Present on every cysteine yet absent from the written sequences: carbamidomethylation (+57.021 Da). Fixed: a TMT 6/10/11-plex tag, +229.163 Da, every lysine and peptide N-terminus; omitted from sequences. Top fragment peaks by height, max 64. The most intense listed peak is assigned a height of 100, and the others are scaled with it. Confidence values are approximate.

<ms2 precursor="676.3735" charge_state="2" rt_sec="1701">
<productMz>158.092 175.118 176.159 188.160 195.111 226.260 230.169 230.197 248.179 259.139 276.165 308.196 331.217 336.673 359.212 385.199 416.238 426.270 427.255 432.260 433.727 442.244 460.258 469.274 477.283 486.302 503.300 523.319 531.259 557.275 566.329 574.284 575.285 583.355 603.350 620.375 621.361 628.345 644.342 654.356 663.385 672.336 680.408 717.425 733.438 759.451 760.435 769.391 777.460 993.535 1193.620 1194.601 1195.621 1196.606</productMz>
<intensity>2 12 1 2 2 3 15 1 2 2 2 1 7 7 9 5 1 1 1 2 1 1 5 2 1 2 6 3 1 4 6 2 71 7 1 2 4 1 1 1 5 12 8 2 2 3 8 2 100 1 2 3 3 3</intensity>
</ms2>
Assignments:
175.118 y1 +R
276.165 y2 +T
486.302 y4 +PL
583.355 y5 +P
680.408 y6 +P
777.460 y7 +P
993.535 y9 +TD
359.212 b1 +E
460.258 b2 +T
575.285 b3 +D
672.336 b4 +P
769.391 b5 +P
158.092 y1-NH3
259.139 y2-NH3
469.274 y4-NH3
566.329 y5-NH3
663.385 y6-NH3
759.451 y7-H2O
760.435 y7-NH3
442.244 b2-H2O
557.275 b3-H2O
331.217 a1
432.260 a2
644.342 a4
195.111 internal PP
308.196 internal PPL
603.350 internal PPPPLT
230.169 tag ion
Top hit: ETDPPPPLTR (prob. 99%)
Chemical formula: C57[13C]4H99N14[15N]O19 | Precursor error: -1.6 ppm | Explained intensity: 82% | Cleavages seen: 8 of 9 | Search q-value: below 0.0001 | Taxon: Homo sapiens | Precursor neutral mass: 1350.732 Da | Residues the ladder does not order: P7-L8

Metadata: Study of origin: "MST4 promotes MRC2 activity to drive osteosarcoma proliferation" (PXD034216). Organism: Homo sapiens. Enzymatic digestion was performed using trypsin. MS/MS on Orbitrap Fusion, fragmentation by HCD.